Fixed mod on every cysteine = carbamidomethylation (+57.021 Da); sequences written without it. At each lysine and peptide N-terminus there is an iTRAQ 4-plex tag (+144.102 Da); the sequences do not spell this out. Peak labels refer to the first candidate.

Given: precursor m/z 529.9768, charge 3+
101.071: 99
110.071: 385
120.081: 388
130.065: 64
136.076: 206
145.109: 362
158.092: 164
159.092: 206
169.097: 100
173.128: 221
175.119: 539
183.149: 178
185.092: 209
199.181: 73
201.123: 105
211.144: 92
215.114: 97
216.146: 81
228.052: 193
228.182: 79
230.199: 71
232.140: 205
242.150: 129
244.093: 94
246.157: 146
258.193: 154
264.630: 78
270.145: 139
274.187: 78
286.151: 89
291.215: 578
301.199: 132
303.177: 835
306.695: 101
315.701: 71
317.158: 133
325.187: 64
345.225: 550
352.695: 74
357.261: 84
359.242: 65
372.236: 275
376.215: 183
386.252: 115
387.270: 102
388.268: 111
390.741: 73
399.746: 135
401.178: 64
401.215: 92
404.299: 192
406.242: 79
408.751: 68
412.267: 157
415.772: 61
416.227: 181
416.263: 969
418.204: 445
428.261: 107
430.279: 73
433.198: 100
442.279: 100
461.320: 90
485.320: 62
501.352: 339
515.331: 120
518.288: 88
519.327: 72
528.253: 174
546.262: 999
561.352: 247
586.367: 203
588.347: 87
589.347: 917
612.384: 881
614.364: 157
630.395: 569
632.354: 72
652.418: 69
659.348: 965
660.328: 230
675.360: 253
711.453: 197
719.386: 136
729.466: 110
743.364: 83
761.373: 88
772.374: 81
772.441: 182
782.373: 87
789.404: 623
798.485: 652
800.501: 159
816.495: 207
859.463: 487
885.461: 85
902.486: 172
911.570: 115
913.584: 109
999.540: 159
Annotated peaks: 175.119 (y1+ +R), 232.140 (y2+ +G), 303.177 (y3+ +A), 418.204 (y4+ +D), 546.262 (y5+ +Q), 659.348 (y6+ +I), 859.463 (y8+ +SL), 246.157 (b1+ +T), 359.242 (b2+ +L), 416.263 (b3+ +G), 630.395 (b5+ +LT), 729.466 (b6+ +V), 816.495 (b7+ +S), 158.092 (y1-NH3+), 215.114 (y2-NH3+), 286.151 (y3-NH3+), 401.178 (y4-NH3+), 528.253 (y5-H2O+), 264.630 (y5-H2O++), 612.384 (b5-H2O+), 711.453 (b6-H2O+), 798.485 (b7-H2O+), 911.570 (b8-H2O+), 388.268 (a3+), 173.128 (internal TV-CO), 201.123 (internal TV), 242.150 (internal IQ), 244.093 (internal QD), 101.071 (imm(Q)), 145.109 (intact tag)
Sequence: TLGLTVSLIQDAGR (prob. 99%)
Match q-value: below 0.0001
Source protein: Peptidyl-tRNA hydrolase 2, mitochondrial (Ptrh2, Q8R2Y8)
Neutral mass: 1586.909 Da
Order not shown by the fragments: L4-T5

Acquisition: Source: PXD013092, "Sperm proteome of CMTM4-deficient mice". Source species: Mus musculus. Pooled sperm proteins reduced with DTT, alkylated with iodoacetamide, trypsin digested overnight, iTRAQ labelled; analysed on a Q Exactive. Recorded for this sample: material: sperm; itraq mix: Cmtm4 knockout and wild type. The peptides result from digestion with trypsin. MS/MS acquired on Q Exactive.